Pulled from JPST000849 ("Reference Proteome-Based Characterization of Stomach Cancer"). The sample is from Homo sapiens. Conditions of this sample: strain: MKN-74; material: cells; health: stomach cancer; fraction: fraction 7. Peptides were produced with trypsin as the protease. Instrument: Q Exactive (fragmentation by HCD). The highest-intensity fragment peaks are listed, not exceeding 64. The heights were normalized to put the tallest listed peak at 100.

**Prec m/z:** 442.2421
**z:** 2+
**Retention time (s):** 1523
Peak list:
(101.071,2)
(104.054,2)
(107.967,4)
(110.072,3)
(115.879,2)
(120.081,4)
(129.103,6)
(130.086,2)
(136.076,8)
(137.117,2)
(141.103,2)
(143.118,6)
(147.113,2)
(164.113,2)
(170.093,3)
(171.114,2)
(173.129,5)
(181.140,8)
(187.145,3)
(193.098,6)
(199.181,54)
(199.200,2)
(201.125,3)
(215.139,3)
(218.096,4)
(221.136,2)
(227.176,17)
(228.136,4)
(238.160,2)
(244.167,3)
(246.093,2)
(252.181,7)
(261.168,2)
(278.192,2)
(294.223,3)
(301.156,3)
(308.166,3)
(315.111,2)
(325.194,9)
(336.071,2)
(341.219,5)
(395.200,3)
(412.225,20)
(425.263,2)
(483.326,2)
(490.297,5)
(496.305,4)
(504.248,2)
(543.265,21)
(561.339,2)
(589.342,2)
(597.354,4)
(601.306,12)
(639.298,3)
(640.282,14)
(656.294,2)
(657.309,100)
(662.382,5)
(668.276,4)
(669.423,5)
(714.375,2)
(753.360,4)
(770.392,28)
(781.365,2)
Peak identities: 181.14: y1 +R[Label:13C(6)]; 238.16: y2 +G; 325.19: y3 +S; 412.23: y4 +S; 543.27: y5 +M; 657.31: y6 +N; 770.39: y7 +L; 227.18: b2 +IL; 341.22: b3 +N; 164.11: y1-NH3; 221.14: y2-NH3; 308.17: y3-NH3; 395.20: y4-NH3; 639.30: y6-H2O; 640.28: y6-NH3; 753.36: y7-NH3; 199.18: a2; 218.10: NM-CO internal; 228.14: LN internal; 246.09: NM internal; 104.05: M immonium
Best hit: ILNMSSGR[Label:13C(6)] [99%]
Precursor error: +0.9 ppm
Explained intensity: 68%
Cleavages seen: 7 of 7
From protein: 3-hydroxyisobutyrate dehydrogenase, mitochondrial (HIBADH, P31937)
Residues: 243-250
Taxon: Homo sapiens
Order not shown by the fragments: none